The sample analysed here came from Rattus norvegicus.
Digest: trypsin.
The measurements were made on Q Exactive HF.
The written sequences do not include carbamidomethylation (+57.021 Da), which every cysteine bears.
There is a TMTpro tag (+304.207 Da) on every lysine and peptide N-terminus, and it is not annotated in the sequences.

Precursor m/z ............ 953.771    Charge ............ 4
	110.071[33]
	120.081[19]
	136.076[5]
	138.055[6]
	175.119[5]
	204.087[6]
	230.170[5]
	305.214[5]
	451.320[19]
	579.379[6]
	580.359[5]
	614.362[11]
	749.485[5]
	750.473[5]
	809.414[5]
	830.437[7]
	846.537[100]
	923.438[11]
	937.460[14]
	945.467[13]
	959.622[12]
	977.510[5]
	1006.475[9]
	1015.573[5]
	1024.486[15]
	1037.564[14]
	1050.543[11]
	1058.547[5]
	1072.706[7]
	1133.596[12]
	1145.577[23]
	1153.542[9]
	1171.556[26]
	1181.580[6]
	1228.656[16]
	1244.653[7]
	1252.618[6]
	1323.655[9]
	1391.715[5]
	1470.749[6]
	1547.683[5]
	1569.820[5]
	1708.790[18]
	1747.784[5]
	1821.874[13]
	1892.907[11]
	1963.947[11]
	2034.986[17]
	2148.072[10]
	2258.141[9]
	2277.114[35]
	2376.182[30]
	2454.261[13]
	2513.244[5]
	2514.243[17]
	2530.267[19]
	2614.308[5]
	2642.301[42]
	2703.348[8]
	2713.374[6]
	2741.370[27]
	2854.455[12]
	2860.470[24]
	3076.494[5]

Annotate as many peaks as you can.
  451.320 y_1
  579.379 y_2
  749.485 y_4
  846.537 y_5
  959.622 y_6
  1072.706 y_7
  923.438 b_6
  1024.486 b_7
  1171.556 b_8
  1708.790 b_13
  1821.874 b_14
  1892.907 b_15
  1963.947 b_16
  2034.986 b_17
  2148.072 b_18
  2277.114 b_19
  2376.182 b_20
  2513.244 b_21
  1006.475 b_7-H2O
  1153.542 b_8-H2O
  110.071 imm H
  120.081 imm F
  305.214 whole tag

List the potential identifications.
SQSSNDTFPTAMHIAAALEVHQVLLPGLQK
Assignment confidence: 0.99

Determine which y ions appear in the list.
y1, y2, y4, y5, y6 and y7.